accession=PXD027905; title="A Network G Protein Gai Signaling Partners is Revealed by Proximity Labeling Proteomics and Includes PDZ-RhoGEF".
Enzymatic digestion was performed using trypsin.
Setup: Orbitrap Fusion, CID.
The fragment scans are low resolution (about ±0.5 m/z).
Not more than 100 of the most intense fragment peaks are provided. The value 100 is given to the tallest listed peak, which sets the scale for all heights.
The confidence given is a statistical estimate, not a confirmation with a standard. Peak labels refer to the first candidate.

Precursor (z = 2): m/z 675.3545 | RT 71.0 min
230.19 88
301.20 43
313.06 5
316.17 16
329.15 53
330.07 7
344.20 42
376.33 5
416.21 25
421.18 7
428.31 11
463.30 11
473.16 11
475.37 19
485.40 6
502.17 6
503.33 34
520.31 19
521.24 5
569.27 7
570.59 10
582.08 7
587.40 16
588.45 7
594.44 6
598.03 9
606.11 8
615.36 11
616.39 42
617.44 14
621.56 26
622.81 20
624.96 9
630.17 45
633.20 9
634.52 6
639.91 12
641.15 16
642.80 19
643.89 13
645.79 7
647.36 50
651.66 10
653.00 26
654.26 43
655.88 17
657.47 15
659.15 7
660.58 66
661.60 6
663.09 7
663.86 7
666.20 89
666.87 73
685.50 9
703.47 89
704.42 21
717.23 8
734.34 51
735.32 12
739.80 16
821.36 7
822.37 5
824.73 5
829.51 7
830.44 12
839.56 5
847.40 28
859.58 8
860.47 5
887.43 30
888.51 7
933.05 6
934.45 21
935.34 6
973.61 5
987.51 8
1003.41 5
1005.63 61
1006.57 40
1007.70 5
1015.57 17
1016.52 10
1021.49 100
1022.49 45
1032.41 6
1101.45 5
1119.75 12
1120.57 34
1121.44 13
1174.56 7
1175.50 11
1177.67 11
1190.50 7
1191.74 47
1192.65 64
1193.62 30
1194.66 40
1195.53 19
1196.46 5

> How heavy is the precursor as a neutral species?
Neutral mass = 2 × (m/z − 1.00728) = 1348.694 Da.

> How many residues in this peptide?
Residue count: 10.

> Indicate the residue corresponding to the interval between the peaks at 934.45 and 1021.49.
It works out to 87.04, which fits serine (S) (residue mass 87.03).

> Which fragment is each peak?
463.30 -> y3+ | 647.36 -> y5+ | 734.34 -> y6+ | 847.40 -> y7+ | 934.45 -> y8+ | 1021.49 -> y9+ | 329.15 -> b1+ | 416.21 -> b2+ | 503.33 -> b3+ | 616.39 -> b4+ | 703.47 -> b5+ | 887.43 -> b7+ | 1015.57 -> b8+ | 1175.50 -> b9+ | 717.23 -> y6-NH3+ | 829.51 -> y7-H2O+ | 830.44 -> y7-NH3+ | 1003.41 -> y9-H2O+ | 485.40 -> b3-H2O+ | 685.50 -> b5-H2O+ | 301.20 -> a1+ | 475.37 -> a3+ | 859.58 -> a7+ | 666.20 -> prec-H2O++ | 617.44 -> b4+ isotope | 704.42 -> b5+ isotope | 735.32 -> y6+ isotope | 888.51 -> b7+ isotope | 935.34 -> y8+ isotope | 1016.52 -> b8+ isotope | 1022.49 -> y9+ isotope

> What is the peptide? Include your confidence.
{"[TMT6plex]-VSSLSPSQC[Carbamidomethyl]R": "secure"}

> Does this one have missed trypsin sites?
It has none.

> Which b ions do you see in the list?
b1, b2, b3, b4, b5, b7, b8 and b9.

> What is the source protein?
Thrombospondin type-1 domain-containing protein 1 (THSD1, Q9NS62), residues 787 to 796.

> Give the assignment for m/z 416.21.
That's b2+ at m/z 416.21, in other words the first 2 residues (VS), charge 1+.